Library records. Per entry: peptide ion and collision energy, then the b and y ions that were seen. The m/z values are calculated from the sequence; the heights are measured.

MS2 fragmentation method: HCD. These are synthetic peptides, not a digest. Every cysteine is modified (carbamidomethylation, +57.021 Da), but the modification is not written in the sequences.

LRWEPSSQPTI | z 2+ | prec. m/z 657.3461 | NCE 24
<pre>
132.1019;2 y1
233.1496;4 y2
270.1924;2 b2
330.2024;92 y3
341.6872;1 b5++
385.2032;1 b6++
428.7192;1 b7++
456.2718;1 b3
458.2609;3 y4
492.7485;10 b8++
541.2749;7 b9++
545.2930;1 y5
585.3143;23 b4
591.7988;27 b10++
600.8040;1 y10++
632.3250;1 y6
682.3671;2 b5
729.3777;11 y7
769.3992;6 b6
856.4312;7 b7
858.4203;1 y8
984.4897;100 b8
1044.4996;1 y9
1182.5902;2 b10
1200.6007;1 y10
</pre>

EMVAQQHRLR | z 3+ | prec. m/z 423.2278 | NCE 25
<pre>
175.1190;5 y1
222.6557;1 y3++
261.0904;4 b2
291.1852;3 y4++
355.2144;7 y5++
419.2437;28 y6++
454.7623;100 y7++
504.2965;81 y8++
569.8167;6 y9++
</pre>

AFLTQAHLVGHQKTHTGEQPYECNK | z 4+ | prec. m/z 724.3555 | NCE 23
<pre>
219.1128;40 b2
332.1969;9 b3
405.6762;23 y6++
421.1864;8 y3
433.2445;8 b4
638.6235;9 y16+++
695.6923;44 b19+++
755.0273;13 y19+++
778.7063;19 y20+++
810.3451;47 y6
821.3925;18 y21+++
855.0751;81 y22+++
892.7698;100 y23+++
938.4036;10 y7
957.4316;10 y16++
1043.0349;16 b19++
</pre>

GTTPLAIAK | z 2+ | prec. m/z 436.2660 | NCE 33
<pre>
147.1128;31 y1
159.0764;11 b2
218.1499;30 y2
258.1812;1 y5++
306.7076;60 y6++
331.2340;17 y3
357.2314;4 y7++
402.2711;35 y4
515.3552;34 y5
612.4079;100 y6
713.4556;17 y7
</pre>